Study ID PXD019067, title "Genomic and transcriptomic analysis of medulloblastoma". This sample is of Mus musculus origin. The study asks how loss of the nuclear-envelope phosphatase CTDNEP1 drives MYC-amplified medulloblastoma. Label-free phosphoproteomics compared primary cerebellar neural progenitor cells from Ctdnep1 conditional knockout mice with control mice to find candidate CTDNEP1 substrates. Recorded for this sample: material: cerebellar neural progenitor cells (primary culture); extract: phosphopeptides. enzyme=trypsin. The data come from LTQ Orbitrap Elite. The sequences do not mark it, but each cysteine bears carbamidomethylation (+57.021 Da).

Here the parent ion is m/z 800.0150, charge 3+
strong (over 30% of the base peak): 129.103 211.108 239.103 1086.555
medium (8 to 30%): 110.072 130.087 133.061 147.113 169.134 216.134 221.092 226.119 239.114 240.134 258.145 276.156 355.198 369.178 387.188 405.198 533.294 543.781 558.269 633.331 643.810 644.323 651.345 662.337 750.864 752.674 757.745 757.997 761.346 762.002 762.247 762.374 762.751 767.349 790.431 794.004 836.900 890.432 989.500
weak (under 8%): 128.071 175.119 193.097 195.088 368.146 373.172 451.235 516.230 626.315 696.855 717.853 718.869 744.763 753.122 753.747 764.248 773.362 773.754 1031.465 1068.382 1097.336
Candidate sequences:
* HTS[Phospho]CSSAGNDSKPVQEASNVSR 35%
* HTSCS[Phospho]SAGNDSKPVQEASNVSR 30%
* HTSCSS[Phospho]AGNDSKPVQEASNVSR 25%
From protein: Stromal interaction molecule 2 (Stim2, P83093); Residues: 695-716; Taxon: Mus musculus; Measured neutral mass: 2397.023 Da
Fragment assignments under the best match: 110.072 immonium H; 175.119 y1; 239.114 b2; 543.781 y10++; 633.331 y6; 651.345 y12++; 762.374 y7; 767.349 prec-H3PO4+++; 794.004 prec-H2O+++; 890.432 y8; 989.500 y9; 1031.465 y20-H3PO4++; 1086.555 y10; 1097.336 b10